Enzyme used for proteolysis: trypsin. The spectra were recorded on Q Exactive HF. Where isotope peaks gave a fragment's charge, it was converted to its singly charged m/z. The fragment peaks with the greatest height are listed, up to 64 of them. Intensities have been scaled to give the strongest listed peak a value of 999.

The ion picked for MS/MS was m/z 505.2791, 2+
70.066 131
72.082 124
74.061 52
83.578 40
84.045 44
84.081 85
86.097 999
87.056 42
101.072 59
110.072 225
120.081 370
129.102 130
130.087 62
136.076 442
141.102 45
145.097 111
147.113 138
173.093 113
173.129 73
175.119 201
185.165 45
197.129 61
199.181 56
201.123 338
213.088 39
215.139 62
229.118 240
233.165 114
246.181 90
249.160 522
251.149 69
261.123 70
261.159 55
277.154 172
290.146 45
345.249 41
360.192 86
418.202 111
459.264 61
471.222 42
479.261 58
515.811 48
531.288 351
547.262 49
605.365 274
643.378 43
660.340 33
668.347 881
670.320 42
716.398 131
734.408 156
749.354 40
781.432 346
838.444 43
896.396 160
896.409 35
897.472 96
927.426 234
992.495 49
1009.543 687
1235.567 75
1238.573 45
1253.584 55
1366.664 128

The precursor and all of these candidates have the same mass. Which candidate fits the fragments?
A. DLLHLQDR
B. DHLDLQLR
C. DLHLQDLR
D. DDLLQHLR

A. For the b and y ions, the match counts are 8 for A, 1 for B, 5 for C and 1 for D.

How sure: 0.90
Fragment ions: {"Imm-Q-NH3": 84.045, "Imm-L/I": 86.097, "Imm-Q": 101.072, "Imm-H": 110.072, "y1": 175.119, "a2": 201.123, "b2": 229.118, "y2": 290.146, "y3": 418.202, "b4": 479.261, "y4": 531.288, "y5": 668.347, "y6": 781.432, "p": 1009.543}